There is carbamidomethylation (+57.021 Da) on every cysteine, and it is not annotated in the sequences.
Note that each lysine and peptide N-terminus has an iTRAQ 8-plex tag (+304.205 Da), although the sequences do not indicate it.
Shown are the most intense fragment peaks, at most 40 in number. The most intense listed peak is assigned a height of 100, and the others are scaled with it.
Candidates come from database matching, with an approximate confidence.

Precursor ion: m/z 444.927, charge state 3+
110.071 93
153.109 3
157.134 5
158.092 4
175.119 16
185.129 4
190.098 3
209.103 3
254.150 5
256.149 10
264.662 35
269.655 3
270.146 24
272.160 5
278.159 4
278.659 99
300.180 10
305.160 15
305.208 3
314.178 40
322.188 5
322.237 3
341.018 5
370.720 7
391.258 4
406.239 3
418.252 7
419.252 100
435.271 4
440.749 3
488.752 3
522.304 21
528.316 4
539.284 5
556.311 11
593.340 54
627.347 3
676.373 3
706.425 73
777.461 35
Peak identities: y1 (175.12); y2 (322.19); y3 (435.27); y4 (522.30); y5 (593.34); y6 (706.43); y7 (777.46); b1 (419.25); b2 (556.31); b2²⁺ (278.66); b3 (627.35); b3²⁺ (314.18); b4²⁺ (370.72); b5²⁺ (406.24); y1-NH3 (158.09); y2-NH3 (305.16); b2-NH3 (539.28); b2-H2O²⁺ (269.66); b2-NH3²⁺ (270.15); b6-H2O²⁺ (440.75); a1 (391.26); a2 (528.32); internal AL-CO (157.13); internal AL (185.13); internal HA (209.10); internal LAS-H2O (254.15); internal LAS (272.16); immonium H (110.07)
Best hit: NHALASIFR
Est. probability: 0.99
Elemental formula: C53[13C]7H97N18[15N]O15
Theoretical neutral mass: 1331.7617 Da
Intensity explained: 88%
Backbone bonds with an ion: 8 of 8
Order not shown by the fragments: none

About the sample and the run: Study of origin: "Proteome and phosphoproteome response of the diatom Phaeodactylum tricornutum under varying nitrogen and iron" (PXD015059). The sample was obtained from Phaeodactylum tricornutum. Digest: trypsin. Mass spectrometer used: LTQ Orbitrap Velos.